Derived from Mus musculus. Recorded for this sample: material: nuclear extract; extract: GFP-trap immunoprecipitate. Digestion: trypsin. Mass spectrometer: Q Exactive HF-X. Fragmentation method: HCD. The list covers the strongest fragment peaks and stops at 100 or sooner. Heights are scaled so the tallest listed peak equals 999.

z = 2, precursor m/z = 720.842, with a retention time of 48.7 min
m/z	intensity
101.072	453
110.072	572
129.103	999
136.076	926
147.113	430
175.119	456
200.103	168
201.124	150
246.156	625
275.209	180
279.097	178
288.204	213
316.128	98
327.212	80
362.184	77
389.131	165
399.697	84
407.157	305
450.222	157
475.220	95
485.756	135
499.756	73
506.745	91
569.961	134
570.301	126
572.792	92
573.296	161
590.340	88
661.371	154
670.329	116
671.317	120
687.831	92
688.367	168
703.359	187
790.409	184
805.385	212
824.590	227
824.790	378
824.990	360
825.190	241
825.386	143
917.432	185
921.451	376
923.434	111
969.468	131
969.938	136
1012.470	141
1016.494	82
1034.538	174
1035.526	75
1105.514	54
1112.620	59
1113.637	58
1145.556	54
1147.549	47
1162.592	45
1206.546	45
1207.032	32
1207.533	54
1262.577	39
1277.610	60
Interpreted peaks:
ion	m/z
y1-H2O	129.103
imm Y	136.076
imm Q	101.072
y1	147.113
y7	921.451
b3	407.157
y6	790.409
y2	275.209
b2	279.097
y8	1034.538
y4-NH3	573.296
y5	661.371
y9-H2O^2+	572.792
y4	590.340
y10	1277.610
y9-NH3	1145.556
y9	1162.592
Leading candidate: YDQLMEAWEKK, secure, 99%
Mods: none
Calculated monoisotopic mass: 1439.6755 Da
Neutral mass: 1439.669 Da